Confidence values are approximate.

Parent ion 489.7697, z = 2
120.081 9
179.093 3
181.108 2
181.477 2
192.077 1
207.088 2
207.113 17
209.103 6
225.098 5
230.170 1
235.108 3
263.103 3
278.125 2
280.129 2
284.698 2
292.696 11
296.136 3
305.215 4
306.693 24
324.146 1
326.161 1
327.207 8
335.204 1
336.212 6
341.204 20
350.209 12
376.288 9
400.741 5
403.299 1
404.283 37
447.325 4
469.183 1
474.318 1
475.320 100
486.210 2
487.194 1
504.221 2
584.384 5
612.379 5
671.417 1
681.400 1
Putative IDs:
* [TMTpro]-VAHSGFG (likely, 80%)
* anything else (unlikely, 20%)
Neutral mass: 977.525 Da
Peak identities: 280.13 y3, 504.22 y5, 404.28 b1, 475.32 b2, 612.38 b3, 350.21 b4++, 486.21 y5-H2O, 681.40 b4-H2O, 341.20 b4-H2O++, 376.29 a1, 447.33 a2, 584.38 a3, 181.11 int AH-CO, 207.09 int HS-H2O, 209.10 int AH, 225.10 int HS, 278.13 int AHS-H2O, 296.14 int AHS, 120.08 imm(F), 305.22 cleaved tag

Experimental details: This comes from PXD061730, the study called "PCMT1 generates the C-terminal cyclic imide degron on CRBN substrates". Organisms in this study: Homo sapiens and Mus musculus. Conditions of this sample: run type: fraction series; material: hippocampus; tmt channels: wild type and Crbn knockout mice (4 each); fraction: 4. Cleaved with trypsin. Acquired on Orbitrap Eclipse with HCD.